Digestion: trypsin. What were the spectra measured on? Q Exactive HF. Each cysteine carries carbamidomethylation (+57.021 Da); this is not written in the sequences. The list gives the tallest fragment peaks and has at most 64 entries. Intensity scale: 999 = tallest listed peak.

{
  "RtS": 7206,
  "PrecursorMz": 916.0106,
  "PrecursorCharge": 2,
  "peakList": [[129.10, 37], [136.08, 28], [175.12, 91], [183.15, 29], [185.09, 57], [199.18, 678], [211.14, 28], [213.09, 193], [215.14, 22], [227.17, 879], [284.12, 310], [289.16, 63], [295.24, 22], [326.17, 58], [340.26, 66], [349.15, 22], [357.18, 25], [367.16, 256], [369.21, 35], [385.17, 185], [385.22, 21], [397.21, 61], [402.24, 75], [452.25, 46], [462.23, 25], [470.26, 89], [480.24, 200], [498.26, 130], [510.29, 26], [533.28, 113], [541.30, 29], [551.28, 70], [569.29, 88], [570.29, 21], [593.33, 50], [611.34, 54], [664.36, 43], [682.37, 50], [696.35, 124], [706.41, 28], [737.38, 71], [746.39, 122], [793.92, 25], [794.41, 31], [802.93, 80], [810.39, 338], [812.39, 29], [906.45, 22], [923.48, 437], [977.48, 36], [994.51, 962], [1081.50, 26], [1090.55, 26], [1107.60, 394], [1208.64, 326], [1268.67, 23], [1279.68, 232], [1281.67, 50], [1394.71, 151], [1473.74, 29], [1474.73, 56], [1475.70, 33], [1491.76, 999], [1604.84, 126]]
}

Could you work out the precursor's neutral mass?
By the relation M = (m/z − 1.00728) × 2, M is 1830.007 Da.

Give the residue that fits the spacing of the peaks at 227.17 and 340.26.
Subtraction gives 113.09, which matches the residue mass of leucine or isoleucine (L/I) (113.08).

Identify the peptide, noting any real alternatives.
#1 IILPDATIALNYMLNR (almost certain, 99%)

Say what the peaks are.
175.12 [y1]; 289.16 [y2]; 402.24 [y3]; 533.28 [y4]; 696.35 [y5]; 810.39 [y6]; 923.48 [y7]; 994.51 [y8]; 1107.60 [y9]; 1208.64 [y10]; 1279.68 [y11]; 1394.71 [y12]; 1491.76 [y13]; 746.39 [y13++]; 1604.84 [y14]; 802.93 [y14++]; 227.17 [b2]; 340.26 [b3]; 385.22 [y3-NH3]; 906.45 [y7-NH3]; 1473.74 [y13-H2O]; 1474.73 [y13-NH3]; 737.38 [y13-H2O++]; 793.92 [y14-H2O++]; 794.41 [y14-NH3++]; 706.41 [b7-H2O]; 199.18 [a2]; 183.15 [internal LP-CO]; 185.09 [internal PD-CO]; 211.14 [internal LP]; 213.09 [internal PD]; 215.14 [internal TI]; 284.12 [internal PDA]; 326.17 [internal LPD]; 385.17 [internal PDAT]; 397.21 [internal LPDA]; 462.23 [internal ALNY]; 498.26 [internal PDATI]; 569.29 [internal PDATIA]; 136.08 [immonium Y]

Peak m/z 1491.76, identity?
The peak at m/z 1491.76 is y13: the last 13 residues (PDATIALNYMLNR), charge 1+.

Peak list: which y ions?
y1, y2, y3, y4, y5, y6, y7, y8, y9, y10, y11, y12, y13 and y14.